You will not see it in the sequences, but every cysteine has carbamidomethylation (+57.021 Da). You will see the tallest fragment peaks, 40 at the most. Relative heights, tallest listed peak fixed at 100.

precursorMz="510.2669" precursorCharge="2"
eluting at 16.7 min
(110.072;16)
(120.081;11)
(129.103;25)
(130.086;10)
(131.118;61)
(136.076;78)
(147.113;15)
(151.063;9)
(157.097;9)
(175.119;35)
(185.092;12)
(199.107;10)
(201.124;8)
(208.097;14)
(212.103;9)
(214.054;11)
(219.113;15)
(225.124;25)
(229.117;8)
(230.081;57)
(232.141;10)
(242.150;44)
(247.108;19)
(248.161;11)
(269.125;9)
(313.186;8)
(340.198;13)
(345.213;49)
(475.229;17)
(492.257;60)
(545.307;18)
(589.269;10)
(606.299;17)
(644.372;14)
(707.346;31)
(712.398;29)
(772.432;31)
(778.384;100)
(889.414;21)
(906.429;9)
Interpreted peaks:
175.119,y1 +R
232.141,y2 +G
492.257,y4 +PY
606.299,y5 +N
707.346,y6 +T
778.384,y7 +A
242.150,b2 +LQ
313.186,b3 +A
475.229,y4-NH3
589.269,y5-NH3
889.414,y8-NH3
225.124,b2-NH3
212.103,internal-NP
136.076,imm(Y)
Hits:
1. LQATNPYGR 99%
Modified residues: none | Monoisotopic mass: 1018.5196 Da | Explained intensity: 48% | Bond coverage: 6 of 8 | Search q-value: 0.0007 | From protein: UDP-glucose 4-epimerase (GALE1, B5Y3S0) | Protein positions: 153-161

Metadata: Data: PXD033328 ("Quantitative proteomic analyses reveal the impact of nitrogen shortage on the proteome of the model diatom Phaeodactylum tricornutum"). Source species: Phaeodactylum tricornutum. Experimental condition: strain: Pt1 CCMP2561; material: cells; time: 7 days. enzyme=trypsin. Fragmentation was carried out by HCD, with Q Exactive HF as the instrument.